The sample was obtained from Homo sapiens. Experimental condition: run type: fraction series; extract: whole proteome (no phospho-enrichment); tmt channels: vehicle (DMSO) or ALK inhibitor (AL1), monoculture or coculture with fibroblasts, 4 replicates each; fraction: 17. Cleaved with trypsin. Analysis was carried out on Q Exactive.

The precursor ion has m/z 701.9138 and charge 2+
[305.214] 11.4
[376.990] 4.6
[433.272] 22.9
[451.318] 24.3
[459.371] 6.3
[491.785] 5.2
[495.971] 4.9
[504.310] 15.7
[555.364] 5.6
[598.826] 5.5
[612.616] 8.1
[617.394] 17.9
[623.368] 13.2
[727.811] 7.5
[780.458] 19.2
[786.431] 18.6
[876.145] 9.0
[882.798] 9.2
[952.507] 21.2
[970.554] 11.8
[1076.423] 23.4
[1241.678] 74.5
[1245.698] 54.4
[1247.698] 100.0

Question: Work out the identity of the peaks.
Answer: 451.318 is y1 +K[TMTpro], 623.368 is y3 +GD, 786.431 is y4 +Y, 970.554 is y6 +AL, 433.272 is b1 +[TMTpro]-Q, 504.310 is b2 +A, 617.394 is b3 +L, 780.458 is b4 +Y, 952.507 is b6 +GD, 305.214 is intact tag

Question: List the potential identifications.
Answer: [TMTpro]-QALYGDK[TMTpro]
Reliability: 0.99
Lower-ranked matches: none

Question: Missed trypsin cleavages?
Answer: Missed sites: 0.

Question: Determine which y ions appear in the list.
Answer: y1, y3, y4 and y6.